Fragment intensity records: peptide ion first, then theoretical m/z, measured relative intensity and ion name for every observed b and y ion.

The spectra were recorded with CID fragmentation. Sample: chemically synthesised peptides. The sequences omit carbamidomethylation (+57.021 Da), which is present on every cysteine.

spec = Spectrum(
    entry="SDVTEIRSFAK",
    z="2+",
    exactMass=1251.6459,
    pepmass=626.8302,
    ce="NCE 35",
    data=[(525.8007, 100, "y9(2+)"), (1106.5476, 19, "b10"), (951.5258, 18, "y8"), (721.4355, 17, "y6"), (476.2665, 15, "y8(2+)"), (850.4781, 12, "y7"), (608.3515, 11, "y5"), (1035.5105, 9, "b9"), (452.2504, 5, "y4"), (583.3142, 5, "y10(2+)"), (801.4101, 5, "b7"), (218.1499, 3, "y2"), (302.1347, 3, "b3"), (403.1823, 3, "b4"), (532.2249, 3, "b5"), (888.4421, 2, "b8"), (1050.5942, 2, "y9"), (203.0663, 1, "b2"), (361.2214, 1, "y6(2+)"), (365.2183, 1, "y3"), (425.7427, 1, "y7(2+)")]
)

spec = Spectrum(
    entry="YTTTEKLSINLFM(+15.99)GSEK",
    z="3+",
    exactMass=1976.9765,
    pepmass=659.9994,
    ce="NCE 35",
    data=[(857.4400, 100, "y15(2+)"), (632.8428, 65, "b11(2+)"), (714.3127, 51, "y6"), (627.8235, 44, "y11(2+)"), (567.2443, 27, "y5"), (806.9162, 21, "y14(2+)"), (941.4397, 21, "y8"), (527.7655, 14, "y9(2+)"), (596.2562, 14, "b5"), (827.3968, 14, "y7"), (907.9639, 14, "y16(2+)"), (576.3008, 13, "b10(2+)"), (756.3923, 12, "y13(2+)"), (471.2235, 10, "y8(2+)"), (691.8710, 10, "y12(2+)"), (916.4427, 10, "b16(2+)"), (265.1183, 9, "b2"), (420.2089, 9, "y4"), (851.9214, 9, "b15(2+)"), (924.4673, 9, "b8"), (519.2793, 8, "b9(2+)"), (571.2816, 8, "y10(2+)"), (724.3512, 8, "b6"), (808.4055, 8, "b14(2+)"), (837.4352, 8, "b7"), (1037.5514, 8, "b9"), (414.2020, 6, "y7(2+)"), (779.8947, 6, "b13(2+)"), (357.6600, 5, "y6(2+)"), (419.2213, 4, "b7(2+)"), (462.7373, 4, "b8(2+)"), (1054.5238, 4, "y9"), (1151.5942, 4, "b10"), (276.1554, 3, "y2"), (284.1258, 3, "y5(2+)"), (363.1874, 3, "y3"), (467.2137, 3, "b4"), (706.3770, 3, "b12(2+)")]
)

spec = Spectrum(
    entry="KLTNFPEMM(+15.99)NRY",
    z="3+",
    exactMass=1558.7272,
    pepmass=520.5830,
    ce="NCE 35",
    data=[(689.8339, 100, "b11(2+)"), (604.3453, 66, "b5"), (478.7019, 61, "y7(2+)"), (182.0812, 49, "y1"), (859.3437, 46, "y6"), (599.2606, 43, "y4"), (365.6542, 36, "y5(2+)"), (730.3011, 30, "y5"), (452.2252, 29, "y3"), (430.1755, 26, "y6(2+)"), (830.4407, 26, "b7"), (242.1863, 22, "b2"), (415.7240, 16, "b7(2+)"), (552.2361, 15, "y8(2+)"), (659.7814, 13, "y10(2+)"), (457.2769, 12, "b4"), (481.2442, 12, "b8(2+)"), (554.7619, 10, "b9(2+)"), (609.2575, 10, "y9(2+)"), (716.3234, 8, "y11(2+)"), (351.2027, 7, "b6(2+)"), (343.2340, 5, "b3"), (611.7834, 5, "b10(2+)"), (300.1339, 4, "y4(2+)"), (338.1823, 4, "y2"), (956.3964, 4, "y7"), (701.3981, 3, "b6"), (226.6162, 2, "y3(2+)"), (302.6763, 2, "b5(2+)"), (961.4811, 2, "b8")]
)